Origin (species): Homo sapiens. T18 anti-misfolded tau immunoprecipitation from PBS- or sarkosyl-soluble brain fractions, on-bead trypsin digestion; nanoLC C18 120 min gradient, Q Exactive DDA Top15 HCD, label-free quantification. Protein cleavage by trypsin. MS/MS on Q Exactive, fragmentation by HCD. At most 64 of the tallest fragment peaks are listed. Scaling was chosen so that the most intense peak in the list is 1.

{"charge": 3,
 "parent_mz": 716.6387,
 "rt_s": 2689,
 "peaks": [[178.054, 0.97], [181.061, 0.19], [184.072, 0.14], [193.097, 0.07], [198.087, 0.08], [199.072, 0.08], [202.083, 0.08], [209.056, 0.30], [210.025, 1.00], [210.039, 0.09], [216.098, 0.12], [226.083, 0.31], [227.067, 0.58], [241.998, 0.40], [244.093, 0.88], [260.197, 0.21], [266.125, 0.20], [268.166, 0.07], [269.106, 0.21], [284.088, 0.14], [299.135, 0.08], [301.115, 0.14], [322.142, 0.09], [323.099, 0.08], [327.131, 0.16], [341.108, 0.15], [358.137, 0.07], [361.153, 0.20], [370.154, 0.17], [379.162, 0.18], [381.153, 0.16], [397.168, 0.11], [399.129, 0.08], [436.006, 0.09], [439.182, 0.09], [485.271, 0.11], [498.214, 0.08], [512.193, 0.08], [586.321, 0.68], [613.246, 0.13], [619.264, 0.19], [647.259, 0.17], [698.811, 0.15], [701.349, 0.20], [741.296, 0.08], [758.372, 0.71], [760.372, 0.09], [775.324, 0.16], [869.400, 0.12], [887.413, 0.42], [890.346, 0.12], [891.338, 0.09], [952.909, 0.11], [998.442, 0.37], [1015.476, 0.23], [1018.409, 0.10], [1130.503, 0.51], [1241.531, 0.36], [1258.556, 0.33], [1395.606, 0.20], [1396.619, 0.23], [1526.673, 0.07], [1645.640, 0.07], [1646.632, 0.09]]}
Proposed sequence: DQGGYTMHQDQEGDTD[Dehydrated]AGLK [strong, 85%]
PTMs: dehydration on D16; Calculated mass: 2146.8862 Da; Precursor error: +3.8 ppm; Share of listed intensity explained: 66%; Bond coverage: 14 of 19; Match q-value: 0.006; Source protein: Microtubule-associated protein tau (MAPT, P10636); Location: 25-44; Protein's organism: Homo sapiens; Order taken from the database: D1-Q2, Y5-T6, D16-G18, L19-K20
Fragment ions: 181.061: int. TD[Dehydrated]-H2O, 199.072: int. TD[Dehydrated], 216.098: a2, 226.083: b2-H2O, 227.067: b2-NH3, 244.093: b2, 260.197: y2, 266.125: int. HQ, 269.106: int. MH, 284.088: b3-NH3, 301.115: b3, 322.142: int. GYT, 327.131: int. TD[Dehydrated]AG, 341.108: b4-NH3, 358.137: b4, 370.154: int. TMH, 379.162: int. GGYT, 381.153: int. HQD, 397.168: int. MHQ, 485.271: y5, 498.214: int. TMHQ, 512.193: int. MHQD, 586.321: y6, 701.349: y7, 758.372: y8, 869.400: y9-H2O, 887.413: y9, 890.346: b8, 952.909: y18 2+, 998.442: y10-NH3, 1015.476: y10, 1018.409: b9, 1130.503: y11, 1241.531: y12-NH3, 1258.556: y12, 1395.606: y13, 1396.619: y13 isotope, 1526.673: y14, 1645.640: b15-H2O, 1646.632: b15-H2O isotope